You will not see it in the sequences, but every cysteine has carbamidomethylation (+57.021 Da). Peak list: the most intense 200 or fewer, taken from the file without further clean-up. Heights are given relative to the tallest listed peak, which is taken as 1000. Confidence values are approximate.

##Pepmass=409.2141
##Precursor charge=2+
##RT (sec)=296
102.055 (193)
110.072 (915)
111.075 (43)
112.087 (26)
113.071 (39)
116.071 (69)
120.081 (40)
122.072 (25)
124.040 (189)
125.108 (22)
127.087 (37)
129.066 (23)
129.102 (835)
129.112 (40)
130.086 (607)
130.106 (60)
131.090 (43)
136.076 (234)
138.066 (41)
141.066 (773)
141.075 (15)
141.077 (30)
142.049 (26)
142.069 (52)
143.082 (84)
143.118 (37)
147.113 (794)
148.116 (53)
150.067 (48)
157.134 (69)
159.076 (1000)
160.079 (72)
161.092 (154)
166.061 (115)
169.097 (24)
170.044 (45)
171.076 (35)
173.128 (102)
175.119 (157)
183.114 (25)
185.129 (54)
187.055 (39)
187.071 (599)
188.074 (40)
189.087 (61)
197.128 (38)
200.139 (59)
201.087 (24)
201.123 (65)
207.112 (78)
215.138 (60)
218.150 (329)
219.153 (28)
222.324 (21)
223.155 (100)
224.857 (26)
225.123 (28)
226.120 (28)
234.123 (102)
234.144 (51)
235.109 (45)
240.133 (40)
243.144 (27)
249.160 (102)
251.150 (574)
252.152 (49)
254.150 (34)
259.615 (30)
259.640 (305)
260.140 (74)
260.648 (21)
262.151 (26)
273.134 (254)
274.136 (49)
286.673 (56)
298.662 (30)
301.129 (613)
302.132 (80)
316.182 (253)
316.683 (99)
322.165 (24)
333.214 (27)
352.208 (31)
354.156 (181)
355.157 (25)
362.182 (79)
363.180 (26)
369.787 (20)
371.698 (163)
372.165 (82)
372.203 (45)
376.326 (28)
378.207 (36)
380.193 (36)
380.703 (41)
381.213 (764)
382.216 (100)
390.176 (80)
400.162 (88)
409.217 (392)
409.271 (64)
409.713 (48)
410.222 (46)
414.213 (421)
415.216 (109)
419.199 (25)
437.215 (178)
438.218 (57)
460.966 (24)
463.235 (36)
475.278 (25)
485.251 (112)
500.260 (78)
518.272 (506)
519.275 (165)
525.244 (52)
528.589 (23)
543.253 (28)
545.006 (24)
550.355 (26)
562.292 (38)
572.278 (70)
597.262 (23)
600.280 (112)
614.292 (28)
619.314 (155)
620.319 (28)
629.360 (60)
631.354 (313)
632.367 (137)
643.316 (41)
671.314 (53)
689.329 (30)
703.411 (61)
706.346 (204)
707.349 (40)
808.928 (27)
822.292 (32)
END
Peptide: GELHYAK
ID confidence: 99%
Alternatives: none found
Chemical formula: C37H56N10O11
Mass error: +0.8 ppm
Bonds covered: 6 of 6
What each peak is: 147.113 = y1 +K | 218.150 = y2 +A | 381.213 = y3 +Y | 518.272 = y4 +H | 259.640 = y4++ | 631.354 = y5 +L | 316.182 = y5++ | 380.703 = y6++ +E | 187.071 = b2 +GE | 437.215 = b4 +LH | 600.280 = b5 +Y | 671.314 = b6 +A | 129.102 = y1-H2O | 130.086 = y1-NH3 | 200.139 = y2-H2O | 201.123 = y2-NH3 | 500.260 = y4-H2O | 371.698 = y6-H2O++ | 419.199 = b4-H2O | 159.076 = a2 | 409.217 = a4 | 643.316 = a6 | 207.112 = int YA-CO | 223.155 = int LH-CO | 235.109 = int YA | 251.150 = int LH | 273.134 = int HY-CO | 301.129 = int HY | 362.182 = int ELH-H2O | 372.165 = int HYA | 380.193 = int ELH | 414.213 = int LHY | 485.251 = int LHYA | 543.253 = int ELHY | 102.055 = imm E | 110.072 = imm H | 136.076 = imm Y | 111.075 = imm H isotope | 130.106 = y1-H2O isotope | 131.090 = y1-NH3 isotope | 148.116 = y1 isotope | 160.079 = a2 isotope | 188.074 = b2 isotope | 219.153 = y2 isotope | 252.152 = int LH isotope | 260.140 = y4++ isotope | 274.136 = int HY-CO isotope | 302.132 = int HY isotope | 316.683 = y5++ isotope | 372.203 = y6-H2O++ isotope | 382.216 = y3 isotope | 410.222 = a4 isotope | 415.216 = int LHY isotope | 438.218 = b4 isotope | 519.275 = y4 isotope

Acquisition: The analysed material came from Chlamydomonas reinhardtii. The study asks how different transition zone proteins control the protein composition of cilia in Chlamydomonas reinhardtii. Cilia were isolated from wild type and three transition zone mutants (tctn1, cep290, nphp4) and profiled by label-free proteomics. Experimental condition: strain: 21gr (CC-1690, mt+); genotype: wild type; material: cilia. Cleaved with trypsin. The instrument was Q Exactive HF, and the fragmentation method was HCD.